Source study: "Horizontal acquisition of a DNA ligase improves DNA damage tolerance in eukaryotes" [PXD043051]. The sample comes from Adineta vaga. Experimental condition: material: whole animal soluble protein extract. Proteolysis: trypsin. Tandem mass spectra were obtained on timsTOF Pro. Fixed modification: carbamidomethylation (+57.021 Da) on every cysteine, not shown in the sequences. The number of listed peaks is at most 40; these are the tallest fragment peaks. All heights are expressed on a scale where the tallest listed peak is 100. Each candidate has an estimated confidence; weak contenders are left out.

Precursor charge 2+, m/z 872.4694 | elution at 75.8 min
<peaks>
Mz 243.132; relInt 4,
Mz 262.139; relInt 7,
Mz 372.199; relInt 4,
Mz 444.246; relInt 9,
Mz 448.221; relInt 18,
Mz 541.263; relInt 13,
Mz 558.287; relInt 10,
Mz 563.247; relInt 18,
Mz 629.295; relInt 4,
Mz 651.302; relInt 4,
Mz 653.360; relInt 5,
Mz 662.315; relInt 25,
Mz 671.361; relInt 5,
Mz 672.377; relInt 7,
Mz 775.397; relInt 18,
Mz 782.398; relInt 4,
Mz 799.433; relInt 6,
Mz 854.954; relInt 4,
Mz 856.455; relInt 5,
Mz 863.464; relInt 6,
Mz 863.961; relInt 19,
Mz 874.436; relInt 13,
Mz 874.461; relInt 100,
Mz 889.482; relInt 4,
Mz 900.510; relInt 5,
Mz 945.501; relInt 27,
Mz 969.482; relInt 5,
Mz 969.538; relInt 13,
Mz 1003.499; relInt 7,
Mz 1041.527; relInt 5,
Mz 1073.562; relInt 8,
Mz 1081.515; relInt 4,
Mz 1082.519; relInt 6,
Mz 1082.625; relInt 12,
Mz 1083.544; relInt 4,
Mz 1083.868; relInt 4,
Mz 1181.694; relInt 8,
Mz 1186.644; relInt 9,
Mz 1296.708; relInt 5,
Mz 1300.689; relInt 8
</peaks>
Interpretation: KDSINLQGLIVDWDK
Posterior probability: 99%
Modifications: none
Theoretical neutral mass: 1742.9203 Da
Precursor error: +2.3 ppm
Bond coverage: 10 of 14
Neutral mass: 1742.924 Da
Order taken from the database: K1-I4, D14-K15
Explained peaks: 262.139 (y2) | 448.221 (y3) | 563.247 (y4) | 662.315 (y5) | 775.397 (y6) | 945.501 (y8) | 1073.562 (y9) | 1186.644 (y10) | 1300.689 (y11) | 444.246 (b4) | 558.287 (b5) | 799.433 (b7) | 856.455 (b8) | 969.538 (b9) | 1082.625 (b10) | 1181.694 (b11) | 1296.708 (b12) | 541.263 (b5-NH3) | 653.360 (b6-H2O) | 782.398 (b7-NH3) | 863.464 (prec-H2O²⁺) | 863.961 (prec-NH3²⁺)